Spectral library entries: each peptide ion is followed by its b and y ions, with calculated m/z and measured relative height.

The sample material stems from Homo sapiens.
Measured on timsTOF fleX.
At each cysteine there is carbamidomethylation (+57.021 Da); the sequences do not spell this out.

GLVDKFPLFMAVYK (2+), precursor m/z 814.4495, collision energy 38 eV
870.5084/63.0 <b8>
871.4746/23.9 <y7>
968.5274/23.9 <y8>
1017.5768/50.0 <b9>
1115.5958/100.0 <y9>

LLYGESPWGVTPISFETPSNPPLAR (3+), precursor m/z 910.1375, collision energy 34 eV
813.9279/8.6 <y15²⁺>
851.4734/50.8 <y8>
863.4622/28.9 <y16²⁺>
891.9729/11.7 <y17²⁺>
946.4669/47.7 <b8>
952.5211/94.5 <y9>
985.0125/41.4 <y18²⁺>
1003.4883/24.2 <b9>
1033.5389/7.8 <y19²⁺>
1081.5636/27.3 <y10>
1102.5568/100.0 <b10>
1203.6045/42.2 <b11>

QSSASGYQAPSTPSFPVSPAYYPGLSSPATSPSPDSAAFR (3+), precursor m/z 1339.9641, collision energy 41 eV
809.3424/13.0 <b8>
880.3795/75.3 <b9>
947.4581/44.2 <y9>
954.4603/40.3 <y19²⁺>
1034.4901/66.2 <y10>
1120.0370/16.9 <y22²⁺>
1165.5120/57.1 <b12>
1261.6135/100.0 <y25²⁺>

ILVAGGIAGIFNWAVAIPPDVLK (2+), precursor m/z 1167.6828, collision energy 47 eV
852.5189/50.0 <y8>
865.5505/100.0 <b10>
951.5873/79.2 <y9>
1012.6190/54.2 <b11>
1022.6245/50.0 <y10>

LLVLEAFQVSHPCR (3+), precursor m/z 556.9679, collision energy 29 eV
656.2933/100.0 <y5>
883.4203/83.9 <y7>
1030.4888/78.6 <y8>
1101.5259/46.4 <y9>
1230.5684/42.8 <y10>

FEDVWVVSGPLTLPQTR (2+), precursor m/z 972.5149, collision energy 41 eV
925.5466/66.7 <y8>
962.4618/60.4 <b8>
982.5680/54.2 <y9>
1019.4833/100.0 <b9>
1069.6000/47.9 <y10>

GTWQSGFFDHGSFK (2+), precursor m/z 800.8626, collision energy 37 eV
764.3362/10.8 <b7>
837.3890/22.5 <y7>
911.4046/12.7 <b8>
984.4574/100.0 <y8>
1026.4315/30.4 <b9>
1041.4789/52.0 <y9>
1128.5109/25.5 <y10>

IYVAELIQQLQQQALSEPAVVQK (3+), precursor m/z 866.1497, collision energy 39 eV
713.3884/47.8 <y13²⁺>
770.4407/26.7 <y7>
802.4709/73.3 <b7>
857.4727/12.2 <y8>
897.9891/42.2 <y16²⁺>
930.5295/55.6 <b8>
954.5311/63.3 <y17²⁺>
970.5568/58.9 <y9>
1041.5939/100.0 <y10>
1058.5881/25.6 <b9>
1075.5944/82.2 <y19²⁺>
1169.6525/51.1 <y11>
1171.6721/35.5 <b10>
1538.8536/11.1 <y14>

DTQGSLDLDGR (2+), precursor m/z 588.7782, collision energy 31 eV
775.3945/100.0 <y7>
832.4159/15.4 <y8>
945.4160/38.5 <b9>
960.4745/80.0 <y9>
1061.5222/43.1 <y10>

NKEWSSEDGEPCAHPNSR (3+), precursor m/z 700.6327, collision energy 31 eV
864.8552/100.0 <y15²⁺>
929.3765/63.5 <y16²⁺>
938.4261/80.8 <y8>
976.4006/53.9 <b8>
1162.4647/42.3 <b10>

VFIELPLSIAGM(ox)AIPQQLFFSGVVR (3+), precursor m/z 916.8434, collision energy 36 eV
812.4916/36.9 <b7>
1012.6077/61.5 <b9>
1074.0878/86.1 <y20²⁺>
1180.6473/63.1 <y10>
1251.6931/100.0 <y23²⁺>

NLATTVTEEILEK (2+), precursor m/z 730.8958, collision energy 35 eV
830.4254/33.8 <b8>
861.4564/89.2 <y7>
959.4680/35.4 <b9>
960.5248/33.8 <y8>
1061.5725/55.4 <y9>
1072.5521/35.4 <b10>
1162.6201/100.0 <y10>
1233.6572/15.4 <y11>